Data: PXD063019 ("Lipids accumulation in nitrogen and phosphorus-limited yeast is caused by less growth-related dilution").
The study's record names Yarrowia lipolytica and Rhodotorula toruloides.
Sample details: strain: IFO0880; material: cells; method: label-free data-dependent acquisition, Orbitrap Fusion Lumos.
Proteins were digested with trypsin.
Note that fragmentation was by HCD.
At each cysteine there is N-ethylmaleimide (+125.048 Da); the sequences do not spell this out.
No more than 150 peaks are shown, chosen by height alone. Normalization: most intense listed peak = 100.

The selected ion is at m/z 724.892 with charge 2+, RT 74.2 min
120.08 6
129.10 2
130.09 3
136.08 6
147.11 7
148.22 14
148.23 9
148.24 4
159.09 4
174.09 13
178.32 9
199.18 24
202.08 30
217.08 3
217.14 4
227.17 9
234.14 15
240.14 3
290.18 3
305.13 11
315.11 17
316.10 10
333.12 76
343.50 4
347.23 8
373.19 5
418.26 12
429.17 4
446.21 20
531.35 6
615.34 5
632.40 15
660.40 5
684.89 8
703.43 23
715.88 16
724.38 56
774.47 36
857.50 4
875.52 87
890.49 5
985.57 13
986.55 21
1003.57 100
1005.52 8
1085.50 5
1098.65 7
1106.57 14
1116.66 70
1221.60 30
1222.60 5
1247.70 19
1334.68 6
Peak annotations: y1 +K = 147.11; y2 +S = 234.14; y3 +L = 347.23; y4 +A = 418.26; y5 +L = 531.35; y6 +T = 632.40; y7 +A = 703.43; y8 +A = 774.47; y9 +T = 875.52; y10 +Q = 1003.57; y11 +L = 1116.66; y12 +M = 1247.70; b2 +NS = 202.08; b3 +M = 333.12; b4 +L = 446.21; y1-H2O = 129.10; y1-NH3 = 130.09; y10-H2O = 985.57; y10-NH3 = 986.55; y11-H2O = 1098.65; y12-H2O²⁺ = 615.34; b3-H2O = 315.11; b3-NH3 = 316.10; b4-NH3 = 429.17; a2 = 174.09; a3 = 305.13; p-H2O²⁺ = 715.88; int MLQ = 373.19
Plausible peptides:
#1 NSMLQTAATLALSK (secure)
Mods: none | Molecular formula: C61H109N17O21S | Monoisotopic mass: 1447.7705 Da | Share of listed intensity explained: 72% | Residues whose order the peaks leave open: N1-S2